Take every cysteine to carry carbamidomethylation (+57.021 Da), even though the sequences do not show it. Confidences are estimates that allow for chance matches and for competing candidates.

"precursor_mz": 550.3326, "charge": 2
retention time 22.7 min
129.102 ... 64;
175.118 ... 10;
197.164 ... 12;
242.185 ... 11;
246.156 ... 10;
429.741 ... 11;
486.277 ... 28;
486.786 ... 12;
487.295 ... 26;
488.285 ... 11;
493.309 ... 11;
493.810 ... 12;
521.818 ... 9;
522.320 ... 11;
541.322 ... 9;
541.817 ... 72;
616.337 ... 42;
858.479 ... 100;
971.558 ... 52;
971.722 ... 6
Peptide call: KIK[GG]ELQAR
Estimated probability: 50%
Other contenders: KLK[GG]ELQAR (prob. 50%)
Leucine and isoleucine cannot be told apart here.
Peak annotations, taking the likeliest candidate:
175.118	y1
242.185	b2
246.156	y2
429.741	y6^2
486.277	y7^2
487.295	y4
541.322	parent-18^2
541.817	parent-17^2
616.337	y5
858.479	y6
971.558	y7

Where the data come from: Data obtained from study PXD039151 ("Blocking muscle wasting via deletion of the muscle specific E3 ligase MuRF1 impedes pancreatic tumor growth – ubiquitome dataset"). Species of origin: Mus musculus. The sample: material: tibialis anterior muscle (pooled); extract: diGly (K-ε-GG) ubiquitin remnant peptide enrichment. The proteins underwent trypsin digestion. The spectra come from Orbitrap Fusion Lumos, and fragmentation was by HCD.